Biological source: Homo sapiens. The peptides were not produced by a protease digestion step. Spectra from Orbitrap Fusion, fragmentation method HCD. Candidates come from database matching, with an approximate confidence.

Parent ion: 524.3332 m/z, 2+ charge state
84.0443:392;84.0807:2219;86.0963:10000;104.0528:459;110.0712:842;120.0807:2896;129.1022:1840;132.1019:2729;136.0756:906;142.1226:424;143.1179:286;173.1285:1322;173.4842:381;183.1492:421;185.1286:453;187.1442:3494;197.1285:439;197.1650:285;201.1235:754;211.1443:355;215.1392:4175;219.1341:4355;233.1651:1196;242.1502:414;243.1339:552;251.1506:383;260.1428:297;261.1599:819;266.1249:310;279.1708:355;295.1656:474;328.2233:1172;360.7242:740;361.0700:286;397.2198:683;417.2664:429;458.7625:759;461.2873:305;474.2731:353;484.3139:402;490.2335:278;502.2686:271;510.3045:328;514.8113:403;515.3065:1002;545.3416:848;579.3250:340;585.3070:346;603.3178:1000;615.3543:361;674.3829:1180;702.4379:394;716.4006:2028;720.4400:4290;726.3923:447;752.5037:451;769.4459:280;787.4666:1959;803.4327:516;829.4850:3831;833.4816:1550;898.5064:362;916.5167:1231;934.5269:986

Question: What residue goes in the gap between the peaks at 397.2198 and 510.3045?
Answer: Delta = 113.0847; match: leucine or isoleucine (L/I) (residue mass 113.0841).

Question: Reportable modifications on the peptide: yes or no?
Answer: None to report.

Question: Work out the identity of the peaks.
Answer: y1 +L at 132.1019, y3 +QH at 397.2198, y4 +L at 510.3045, y6 +PI at 720.4400, y6++ at 360.7242, y7++ +I at 417.2664, b2 +TI at 215.1392, b3 +I at 328.2233, y2-H2O at 251.1506, b2-H2O at 197.1285, a2 at 187.1442, immonium Q-NH3 at 84.0443, immonium L/I at 86.0963, immonium H at 110.0712

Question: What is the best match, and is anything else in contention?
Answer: TIIPILQHL
Confidence: 0.95

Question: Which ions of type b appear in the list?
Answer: b2 and b3.

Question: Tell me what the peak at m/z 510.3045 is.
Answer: The peak at m/z 510.3045 comes from y4, that is, the last 4 residues (LQHL), charge 1+.

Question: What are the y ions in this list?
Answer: y1, y3, y4, y6 and y7.

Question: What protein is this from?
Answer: Integrator complex subunit 3 (INTS3, Q68E01), residues 824 to 832.